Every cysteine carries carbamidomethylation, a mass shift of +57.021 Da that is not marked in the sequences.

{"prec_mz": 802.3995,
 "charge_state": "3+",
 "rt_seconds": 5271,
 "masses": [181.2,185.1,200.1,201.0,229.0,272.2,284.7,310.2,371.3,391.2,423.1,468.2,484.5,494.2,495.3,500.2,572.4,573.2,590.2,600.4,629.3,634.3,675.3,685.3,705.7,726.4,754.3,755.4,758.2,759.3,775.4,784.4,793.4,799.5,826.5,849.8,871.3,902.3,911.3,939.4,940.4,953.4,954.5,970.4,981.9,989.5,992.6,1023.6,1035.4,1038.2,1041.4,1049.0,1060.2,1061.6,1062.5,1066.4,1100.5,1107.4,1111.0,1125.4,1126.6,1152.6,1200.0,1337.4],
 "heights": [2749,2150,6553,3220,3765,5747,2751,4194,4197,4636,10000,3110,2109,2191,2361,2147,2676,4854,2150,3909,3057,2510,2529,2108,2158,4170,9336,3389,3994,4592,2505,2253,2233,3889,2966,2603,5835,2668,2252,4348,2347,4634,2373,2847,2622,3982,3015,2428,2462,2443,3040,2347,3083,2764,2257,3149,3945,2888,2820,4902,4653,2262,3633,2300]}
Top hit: DHGIPAYPTAEQSVNAM(+15.99)IALYK
Assignment confidence: confident, 99%
Molecular formula: C107H165N27O34S; Bond coverage: 6 of 21; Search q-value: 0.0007; From protein: CoA binding domain protein (HMPREF0389_00226, D6GRM0); Location: 440-461; Protein's organism: Filifactor alocis; Measured neutral mass: 2404.177 Da
Matched peaks: 310.2 y2; 423.1 y3 or b4; 494.2 y4; 573.2 b6-H2O; 590.2 y5-NH3; 675.3 b13-H2O++; 754.3 y6 or b7; 826.5 b16++ or y15++; 939.4 y8; 940.4 y8 iso1; 1023.6 b10; 1049.0 y19++ or b20++; 1107.4 y10-H2O; 1125.4 y10; 1152.6 b11

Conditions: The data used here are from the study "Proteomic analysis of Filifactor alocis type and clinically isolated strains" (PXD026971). Species of origin: Filifactor alocis. Sample details: material: cells; medium: fastidious anaerobe agar; time: 3 days; extract: tryptic digest (PreOmics iST). Protease: trypsin. The instrument in this experiment was Orbitrap Fusion; ions were fragmented by HCD. The fragment scans are low resolution (about ±0.5 m/z).